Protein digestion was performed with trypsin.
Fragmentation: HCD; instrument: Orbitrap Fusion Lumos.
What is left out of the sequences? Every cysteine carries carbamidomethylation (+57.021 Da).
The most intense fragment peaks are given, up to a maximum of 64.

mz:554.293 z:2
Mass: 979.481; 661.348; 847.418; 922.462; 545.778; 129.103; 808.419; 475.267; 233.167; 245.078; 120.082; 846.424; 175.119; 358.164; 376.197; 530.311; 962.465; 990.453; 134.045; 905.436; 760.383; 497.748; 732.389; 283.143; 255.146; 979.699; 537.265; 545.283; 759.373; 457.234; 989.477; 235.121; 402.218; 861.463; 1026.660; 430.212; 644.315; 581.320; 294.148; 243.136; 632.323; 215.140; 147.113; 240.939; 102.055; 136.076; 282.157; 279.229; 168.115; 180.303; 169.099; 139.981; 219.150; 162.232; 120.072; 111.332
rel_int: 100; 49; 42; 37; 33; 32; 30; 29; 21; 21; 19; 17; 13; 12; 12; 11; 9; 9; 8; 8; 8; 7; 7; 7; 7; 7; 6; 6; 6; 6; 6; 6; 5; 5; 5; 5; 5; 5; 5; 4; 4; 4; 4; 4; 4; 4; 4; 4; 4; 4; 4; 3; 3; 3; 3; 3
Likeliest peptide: KGNFWVNSR
Certainty: high, 99%
Theoretical neutral mass: 1106.5621 Da | Explained intensity: 55% | Cleavages seen: 7 of 8
What each peak is: {"y1": 175.119, "y3": 376.197, "y4": 475.267, "y5": 661.348, "y6": 808.419, "y7": 922.462, "y8": 979.481, "b6": 732.389, "y5-17": 644.315, "y7-17": 905.436, "y8-17": 962.465, "b2-18": 168.115, "b2-17": 169.099, "b3-18": 282.157, "b3-17": 283.143, "b4-17": 430.212, "p-18(2+)": 545.283, "p-17(2+)": 545.778, "imm. F": 120.082}